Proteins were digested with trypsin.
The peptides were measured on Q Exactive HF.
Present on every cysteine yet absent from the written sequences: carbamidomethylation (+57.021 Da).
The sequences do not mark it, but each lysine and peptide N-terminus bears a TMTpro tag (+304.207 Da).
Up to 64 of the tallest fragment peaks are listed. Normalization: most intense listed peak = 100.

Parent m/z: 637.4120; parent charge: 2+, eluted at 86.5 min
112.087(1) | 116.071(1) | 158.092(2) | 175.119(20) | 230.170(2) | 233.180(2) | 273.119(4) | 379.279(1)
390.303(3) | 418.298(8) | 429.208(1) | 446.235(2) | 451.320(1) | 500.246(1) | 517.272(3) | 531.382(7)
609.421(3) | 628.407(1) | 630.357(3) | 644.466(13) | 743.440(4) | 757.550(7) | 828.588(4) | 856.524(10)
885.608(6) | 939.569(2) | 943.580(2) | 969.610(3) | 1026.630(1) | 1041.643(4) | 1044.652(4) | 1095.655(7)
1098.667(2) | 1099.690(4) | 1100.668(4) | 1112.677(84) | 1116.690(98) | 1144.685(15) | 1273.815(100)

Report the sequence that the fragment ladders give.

The 2+ precursor at m/z 637.4120 corresponds to a neutral mass of 1272.809 Da.

y fragments, read from the C-terminus, starting with one water and one proton (19.018):
y1 175.119: +156.101 = R
y? 446.235: +271.116 = a gap (could be D + R, in either order)
y? 517.272: +71.037 = A
y? 630.357: +113.085 = L/I
y? 743.440: +113.083 = L/I
y? 856.524: +113.084 = L/I
Mass difference, last y ion to MH+: 417.29 = L/I with the terminal +304.21

b ions read from the N-terminal end; the starting point is a proton (1.007):
b1 418.298: +417.291 = L/I with the terminal +304.21
b2 531.382: +113.084 = L/I
b3 644.466: +113.084 = L/I
b4 757.550: +113.084 = L/I
b5 828.588: +71.038 = A
b6 885.608: +57.020 = G
The last b ion falls 370.20 short of MH+ minus water, which corresponds to a stretch that the mass alone does not identify

Across the two ladders, b 885.608 to the complement of y 175.119: 214.10 = a gap (could be D + V, in either order)

Result: LLLLAG[gap 214.10]R, incomplete where a mass is shown. L = Leu or Ile.

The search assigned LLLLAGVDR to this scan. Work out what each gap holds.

214.10: VD, 214.095 by calculation
Its calculated mass is 1272.809 Da, and the precursor gives 1272.809.

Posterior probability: 99%
Identified fragments: immonium R-17 at 112.09 | y1-17 at 158.09 | y1 at 175.12 | y2-17 at 273.12 | a1 at 390.30 | b1 at 418.30 | y4-17 at 429.21 | y4 at 446.24 | y5-17 at 500.25 | y5 at 517.27 | b2 at 531.38 | prec-18^2+ at 628.41 | y6 at 630.36 | b3 at 644.47 | y7 at 743.44 | b4 at 757.55 | b5 at 828.59 | y8 at 856.52 | b6 at 885.61 | prec at 1273.82